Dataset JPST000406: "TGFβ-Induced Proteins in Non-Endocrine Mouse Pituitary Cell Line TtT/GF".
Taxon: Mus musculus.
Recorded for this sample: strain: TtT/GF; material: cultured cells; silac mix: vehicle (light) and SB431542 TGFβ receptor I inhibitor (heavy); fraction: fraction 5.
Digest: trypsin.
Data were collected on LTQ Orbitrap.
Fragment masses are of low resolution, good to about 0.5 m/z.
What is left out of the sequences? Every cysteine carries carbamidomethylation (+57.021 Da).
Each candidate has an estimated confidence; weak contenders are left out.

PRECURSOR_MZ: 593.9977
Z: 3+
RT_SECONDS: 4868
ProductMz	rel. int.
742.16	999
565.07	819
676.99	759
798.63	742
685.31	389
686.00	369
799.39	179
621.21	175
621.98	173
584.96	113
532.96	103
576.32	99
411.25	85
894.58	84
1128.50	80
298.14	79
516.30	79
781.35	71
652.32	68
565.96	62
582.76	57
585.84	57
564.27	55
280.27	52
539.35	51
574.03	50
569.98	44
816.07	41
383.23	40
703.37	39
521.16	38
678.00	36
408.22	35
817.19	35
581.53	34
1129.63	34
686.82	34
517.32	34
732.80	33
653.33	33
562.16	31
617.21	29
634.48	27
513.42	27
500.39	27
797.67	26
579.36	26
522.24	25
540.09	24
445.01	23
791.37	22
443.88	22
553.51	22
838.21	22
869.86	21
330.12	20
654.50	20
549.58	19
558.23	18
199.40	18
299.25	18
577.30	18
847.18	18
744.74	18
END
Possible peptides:
1) SPLLQLPHIEEDNLR[Label:13C(6)], probability 99%
Cleavages seen: 8 of 14
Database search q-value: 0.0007
From protein: Translocation protein SEC63 homolog (Sec63, Q8VHE0)
Protein positions: 382-396
Organism: Mus musculus
Order taken from the database: S1-P2, L6-P7, E10-D12, N13-R15
Peak assignments: 742.16 (y12²⁺), 798.63 (y13²⁺), 685.31 (y11²⁺), 621.21 (y10²⁺), 532.96 (y13³⁺), 411.25 (b4), 894.58 (y7), 1128.50 (y9 or b10), 298.14 (b3), 516.30 (y8²⁺), 781.35 (y6), 539.35 (b5), 408.22 (y3), 500.39 (b9²⁺), 443.88 (b8²⁺)